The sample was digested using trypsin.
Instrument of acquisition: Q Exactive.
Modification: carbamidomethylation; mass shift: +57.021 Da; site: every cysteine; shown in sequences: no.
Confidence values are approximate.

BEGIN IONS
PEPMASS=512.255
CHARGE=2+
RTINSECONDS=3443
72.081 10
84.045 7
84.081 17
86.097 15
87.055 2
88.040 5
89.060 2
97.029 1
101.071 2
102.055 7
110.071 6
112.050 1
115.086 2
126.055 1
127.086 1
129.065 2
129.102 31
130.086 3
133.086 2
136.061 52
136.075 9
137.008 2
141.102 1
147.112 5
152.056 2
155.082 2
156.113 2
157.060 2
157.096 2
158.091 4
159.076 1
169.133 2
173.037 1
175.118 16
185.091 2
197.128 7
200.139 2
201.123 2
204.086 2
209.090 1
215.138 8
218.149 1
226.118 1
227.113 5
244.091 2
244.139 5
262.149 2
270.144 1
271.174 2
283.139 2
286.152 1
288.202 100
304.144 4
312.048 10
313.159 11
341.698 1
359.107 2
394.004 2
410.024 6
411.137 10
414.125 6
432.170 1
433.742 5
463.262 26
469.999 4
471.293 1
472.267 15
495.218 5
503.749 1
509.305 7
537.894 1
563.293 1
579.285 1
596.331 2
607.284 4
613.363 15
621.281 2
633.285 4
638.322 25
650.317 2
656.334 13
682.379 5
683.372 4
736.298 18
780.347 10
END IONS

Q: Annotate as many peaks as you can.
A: 175.118 = y1, 288.202 = y2, 613.363 = y5, 244.139 = b2, 411.137 = b3, 736.298 = b6, 158.091 = y1-NH3, 271.174 = y2-NH3, 596.331 = y5-NH3, 682.379 = y6-H3PO4, 341.698 = y6-H3PO4 2+, 227.113 = b2-NH3, 313.159 = b3-H3PO4, 262.149 = b5-H3PO4 2+, 638.322 = b6-H3PO4, 463.262 = prec-H3PO4 2+, 86.097 = immonium L/I, 88.040 = immonium D

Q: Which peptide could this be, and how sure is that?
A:
* SRS(ph)PIDLR [0.98]

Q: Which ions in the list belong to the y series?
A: y1, y2 and y5.

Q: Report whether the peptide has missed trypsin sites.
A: The chain stayed uncut after R2, which makes 1.

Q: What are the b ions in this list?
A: b2, b3 and b6.